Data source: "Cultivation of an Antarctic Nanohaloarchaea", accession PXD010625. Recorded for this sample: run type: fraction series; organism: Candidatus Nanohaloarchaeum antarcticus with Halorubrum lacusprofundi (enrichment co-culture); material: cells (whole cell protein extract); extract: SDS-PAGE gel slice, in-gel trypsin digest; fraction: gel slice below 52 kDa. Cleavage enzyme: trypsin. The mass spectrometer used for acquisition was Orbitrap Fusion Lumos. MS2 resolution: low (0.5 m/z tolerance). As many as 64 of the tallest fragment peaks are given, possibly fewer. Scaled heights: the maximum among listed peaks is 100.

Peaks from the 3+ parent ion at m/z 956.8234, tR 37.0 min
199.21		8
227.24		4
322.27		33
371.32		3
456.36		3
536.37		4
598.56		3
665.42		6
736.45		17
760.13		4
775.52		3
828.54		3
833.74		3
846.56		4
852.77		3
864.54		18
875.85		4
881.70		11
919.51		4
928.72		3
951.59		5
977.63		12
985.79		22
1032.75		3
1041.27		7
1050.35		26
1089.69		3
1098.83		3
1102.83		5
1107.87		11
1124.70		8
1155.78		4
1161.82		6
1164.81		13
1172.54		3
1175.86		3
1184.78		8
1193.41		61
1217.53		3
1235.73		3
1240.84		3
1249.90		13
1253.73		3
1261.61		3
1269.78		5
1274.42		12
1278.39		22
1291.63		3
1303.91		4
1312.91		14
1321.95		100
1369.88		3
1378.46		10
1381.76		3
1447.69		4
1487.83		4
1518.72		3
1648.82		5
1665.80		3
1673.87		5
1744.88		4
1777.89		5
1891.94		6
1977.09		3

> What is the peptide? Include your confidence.
LLSGLGNDEPTRQYEAFLKAEVDFR (99%)

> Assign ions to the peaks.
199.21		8 a2
227.24		4 b2
322.27		33 y2
371.32		3 b4
456.36		3 a5
536.37		4 y4
598.56		3 y10 2+
665.42		6 y5
736.45		17 y6
760.13		4 ?
775.52		3 ?
828.54		3 b15-H2O 2+
833.74		3 ?
846.56		4 y7-H2O
852.77		3 ?
864.54		18 y7
875.85		4 ?
881.70		11 y23 3+
919.51		4 ?
928.72		3 ?
951.59		5 ?
977.63		12 y8
985.79		22 y16 2+
1032.75		3 ?
1041.27		7 y17-H2O 2+
1050.35		26 y17 2+
1089.69		3 ?
1098.83		3 ?
1102.83		5 b20 2+
1107.87		11 y18 2+
1124.70		8 y9
1155.78		4 y19-H2O 2+
1161.82		6 ?
1164.81		13 y19 2+
1172.54		3 ?
1175.86		3 ?
1184.78		8 ?
1193.41		61 y20 2+
1217.53		3 ?
1235.73		3 b12-H2O
1240.84		3 y21-H2O 2+
1249.90		13 y21 2+
1253.73		3 b12
1261.61		3 ?
1269.78		5 ?
1274.42		12 b23 2+
1278.39		22 y22 2+
1291.63		3 ?
1303.91		4 ?
1312.91		14 y23-H2O 2+
1321.95		100 y23 2+
1369.88		3 ?
1378.46		10 y24 2+
1381.76		3 b13
1447.69		4 ?
1487.83		4 y12
1518.72		3 ?
1648.82		5 ?
1665.80		3 ?
1673.87		5 b15
1744.88		4 b16
1777.89		5 ?
1891.94		6 b17
1977.09		3 ?

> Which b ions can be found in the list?
b2, b4, b12, b13, b15, b16, b17, b20 and b23.